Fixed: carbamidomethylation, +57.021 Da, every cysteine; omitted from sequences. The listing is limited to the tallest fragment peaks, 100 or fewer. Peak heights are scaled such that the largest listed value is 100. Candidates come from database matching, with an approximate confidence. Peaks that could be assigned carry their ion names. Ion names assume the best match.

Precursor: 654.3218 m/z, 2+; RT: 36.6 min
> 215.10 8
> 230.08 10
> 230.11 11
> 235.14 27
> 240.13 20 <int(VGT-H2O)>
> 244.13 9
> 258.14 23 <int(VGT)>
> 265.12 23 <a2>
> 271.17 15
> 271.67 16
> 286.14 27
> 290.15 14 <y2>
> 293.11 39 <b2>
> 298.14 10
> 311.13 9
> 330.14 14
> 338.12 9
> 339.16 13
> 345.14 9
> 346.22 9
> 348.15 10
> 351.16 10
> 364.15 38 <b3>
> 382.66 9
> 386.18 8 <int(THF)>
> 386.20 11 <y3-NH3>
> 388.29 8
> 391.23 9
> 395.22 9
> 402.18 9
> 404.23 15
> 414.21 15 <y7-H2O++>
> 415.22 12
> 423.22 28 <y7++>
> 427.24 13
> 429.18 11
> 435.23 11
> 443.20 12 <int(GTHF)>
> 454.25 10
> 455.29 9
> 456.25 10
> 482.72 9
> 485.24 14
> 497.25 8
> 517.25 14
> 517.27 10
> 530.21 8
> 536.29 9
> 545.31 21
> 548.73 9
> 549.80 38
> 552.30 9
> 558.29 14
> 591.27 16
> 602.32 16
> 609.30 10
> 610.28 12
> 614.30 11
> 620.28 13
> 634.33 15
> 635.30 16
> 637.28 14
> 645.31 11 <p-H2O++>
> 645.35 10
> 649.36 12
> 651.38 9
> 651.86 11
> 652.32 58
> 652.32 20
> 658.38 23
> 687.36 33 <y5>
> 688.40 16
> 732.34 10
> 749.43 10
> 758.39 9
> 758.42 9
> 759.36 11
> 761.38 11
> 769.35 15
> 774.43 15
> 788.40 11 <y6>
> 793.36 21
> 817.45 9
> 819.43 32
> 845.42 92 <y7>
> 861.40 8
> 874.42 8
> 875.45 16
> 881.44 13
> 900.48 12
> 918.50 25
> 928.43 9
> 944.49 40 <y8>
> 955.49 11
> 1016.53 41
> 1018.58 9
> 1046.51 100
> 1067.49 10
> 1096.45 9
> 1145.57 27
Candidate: YEAVGTHFLDR
Est. probability: 0.99
Mods: none | Chemical formula: C59H86N16O18 | Monoisotopic mass: 1306.6306 Da | Precursor mass error: -1.2 ppm | Explained intensity: 25% | Bonds covered: 6 of 10 | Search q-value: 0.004 | Neutral mass: 1306.629 Da | Specificity: one end was not made by the enzyme | Order not fixed by the main ion series: Y1-E2, H7-L9, D10-R11

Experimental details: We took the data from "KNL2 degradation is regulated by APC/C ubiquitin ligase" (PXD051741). The analysed material came from Arabidopsis thaliana. Protease used: trypsin. The data come from maXis.